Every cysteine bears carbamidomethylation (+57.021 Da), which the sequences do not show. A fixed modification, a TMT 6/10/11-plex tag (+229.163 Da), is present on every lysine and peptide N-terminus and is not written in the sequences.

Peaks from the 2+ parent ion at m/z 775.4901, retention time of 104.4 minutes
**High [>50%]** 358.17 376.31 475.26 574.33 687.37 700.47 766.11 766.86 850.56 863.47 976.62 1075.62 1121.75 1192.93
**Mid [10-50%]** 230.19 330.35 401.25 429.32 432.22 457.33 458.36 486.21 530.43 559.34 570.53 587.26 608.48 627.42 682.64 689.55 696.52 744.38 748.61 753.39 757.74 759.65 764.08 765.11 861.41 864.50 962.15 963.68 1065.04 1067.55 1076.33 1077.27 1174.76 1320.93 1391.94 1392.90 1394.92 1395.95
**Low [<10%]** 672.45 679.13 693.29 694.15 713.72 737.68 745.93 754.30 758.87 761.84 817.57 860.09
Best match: QAGTLYIVVK
Confidence in the match: 0.99
Modifications: only the fixed ones; Formula: C67[13C]8H126N14[15N]2O18; Theoretical neutral mass: 1548.9645 Da; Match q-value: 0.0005; Observed mass: 1548.966 Da; Specificity: one end was not made by the enzyme; Order not fixed by the main ion series: none
Marked peaks:
- a1, 330.35
- b1, 358.17
- y1, 376.31
- a2, 401.25
- b2, 429.32
- y2-H2O, 457.33
- y2, 475.26
- b3, 486.21
- a4, 559.34
- y3, 574.33
- b4, 587.26
- a5, 672.45
- y4, 687.37
- b5, 700.47
- p-H2O++, 766.86
- y5, 850.56
- b6, 863.47
- b6 M+1, 864.50
- y6, 963.68
- b7, 976.62
- b8, 1075.62
- y8, 1121.75
- b9, 1174.76
- y9, 1192.93

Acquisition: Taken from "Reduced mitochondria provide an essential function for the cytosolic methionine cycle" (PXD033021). In terms of species, the sample is from Paratrimastix pyriformis. Sample conditions: material: cells; tmt channels: differential centrifugation subcellular fractions (LOPIT). Proteolysis was carried out with trypsin. Spectra from Orbitrap Fusion, fragmentation method CID. Fragment tolerance: 0.5 m/z.